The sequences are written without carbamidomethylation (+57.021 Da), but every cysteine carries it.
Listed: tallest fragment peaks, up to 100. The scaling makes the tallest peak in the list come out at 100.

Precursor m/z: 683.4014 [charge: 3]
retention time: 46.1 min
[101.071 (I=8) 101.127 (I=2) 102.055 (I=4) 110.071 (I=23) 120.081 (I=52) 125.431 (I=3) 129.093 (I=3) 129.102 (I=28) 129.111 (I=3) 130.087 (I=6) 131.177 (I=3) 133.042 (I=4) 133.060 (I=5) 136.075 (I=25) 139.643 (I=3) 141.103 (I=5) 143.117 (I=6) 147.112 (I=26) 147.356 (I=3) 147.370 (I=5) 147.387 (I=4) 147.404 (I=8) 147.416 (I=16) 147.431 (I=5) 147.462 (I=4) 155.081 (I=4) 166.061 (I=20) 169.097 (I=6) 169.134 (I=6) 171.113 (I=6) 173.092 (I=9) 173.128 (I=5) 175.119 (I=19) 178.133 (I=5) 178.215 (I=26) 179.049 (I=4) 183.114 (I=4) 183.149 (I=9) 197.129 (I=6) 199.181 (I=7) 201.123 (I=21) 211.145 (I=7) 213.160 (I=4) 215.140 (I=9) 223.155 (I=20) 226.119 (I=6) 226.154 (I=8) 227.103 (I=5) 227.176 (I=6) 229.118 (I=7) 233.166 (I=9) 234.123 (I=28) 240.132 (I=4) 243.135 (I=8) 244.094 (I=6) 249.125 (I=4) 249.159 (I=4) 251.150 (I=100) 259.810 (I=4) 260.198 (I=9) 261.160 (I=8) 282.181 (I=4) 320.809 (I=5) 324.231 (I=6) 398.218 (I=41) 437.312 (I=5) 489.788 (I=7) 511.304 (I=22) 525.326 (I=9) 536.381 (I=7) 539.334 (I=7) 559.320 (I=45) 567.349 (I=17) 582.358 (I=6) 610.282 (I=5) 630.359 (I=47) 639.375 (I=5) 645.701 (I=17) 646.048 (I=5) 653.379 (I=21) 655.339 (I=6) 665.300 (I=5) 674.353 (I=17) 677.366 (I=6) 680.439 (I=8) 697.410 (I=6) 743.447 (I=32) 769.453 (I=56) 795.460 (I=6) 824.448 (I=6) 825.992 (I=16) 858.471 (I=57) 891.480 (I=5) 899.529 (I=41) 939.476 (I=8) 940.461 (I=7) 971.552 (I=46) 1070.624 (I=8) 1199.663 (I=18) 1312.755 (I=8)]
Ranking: {"LHFLPKLEVLDLAGNQLK": "99%"}
Theoretical neutral mass: 2047.1830 Da
Explained intensity: 67%
Neutral mass: 2047.182 Da
Explained peaks: 251.150 b2, 858.471 y8, 769.453 y14^2+, 120.081 imm(F), 630.359 y6, 971.552 y9, 559.320 y5, 899.529 y16^2+, 398.218 b3, 743.447 y7, 129.102 y1-H2O, 147.112 y1, 110.071 imm(H), 511.304 b4, 201.123 EV-CO internal, 653.379 b11^2+, 223.155 a2, 1199.663 y11, 645.701 y17^3+, 567.349 PKLEV internal, 825.992 y15^2+, 183.149 LP-CO internal, 233.166 FL-CO internal, 260.198 y2, 1070.624 y10, 226.154 PK internal, 243.135 y4-NH3^2+, 261.160 FL internal, 101.071 imm(Q), 1312.755 y12, 680.439 PKLEVL internal, 489.788 b8^2+, 539.334 b9^2+, 229.118 EV internal, 211.145 LP internal, 130.087 y1-NH3, 213.160 VL internal, 102.055 imm(E)

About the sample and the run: Conditions of this sample: run type: standard; material: synthetic tryptic peptide pool. MS2 spectra: HCD, acquired on Orbitrap Fusion ETD. Material: synthetic peptides.